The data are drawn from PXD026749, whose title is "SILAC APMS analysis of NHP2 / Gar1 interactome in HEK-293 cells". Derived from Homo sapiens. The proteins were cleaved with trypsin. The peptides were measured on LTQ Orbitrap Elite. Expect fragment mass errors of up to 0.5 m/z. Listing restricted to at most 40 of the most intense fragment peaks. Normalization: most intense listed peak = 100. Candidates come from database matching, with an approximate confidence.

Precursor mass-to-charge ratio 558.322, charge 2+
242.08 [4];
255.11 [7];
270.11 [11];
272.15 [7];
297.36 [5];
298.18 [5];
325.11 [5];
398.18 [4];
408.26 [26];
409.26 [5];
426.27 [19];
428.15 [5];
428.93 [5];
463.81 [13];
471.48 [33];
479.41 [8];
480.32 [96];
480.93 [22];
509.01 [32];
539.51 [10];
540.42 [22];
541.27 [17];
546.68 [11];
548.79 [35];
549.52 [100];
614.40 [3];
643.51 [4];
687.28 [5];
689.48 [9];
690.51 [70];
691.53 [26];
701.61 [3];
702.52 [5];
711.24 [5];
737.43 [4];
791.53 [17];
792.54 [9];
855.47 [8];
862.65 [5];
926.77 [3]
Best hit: VGPATPSAQVGK(+4.03), high
Modifications: a SILAC label on K12
Share of listed intensity explained: 64%
Bonds covered: 5 of 11
From protein: Treacle protein (TCOF1, Q13428)
Residues: 529-540
Protein's organism: Homo sapiens
Precursor neutral mass: 1114.629 Da
Stretches of unproven order: P6-K12
Identified fragments: b4 325.11, a5 398.18, b5-H2O 408.26, b5-H2O+i 409.26, b5 426.27, y10-H2O²⁺ 471.48, y10²⁺ 480.32, y11²⁺ 509.01, p-H2O²⁺ 549.52, y7 690.51, y7+i 691.53, y8 791.53, y9 862.65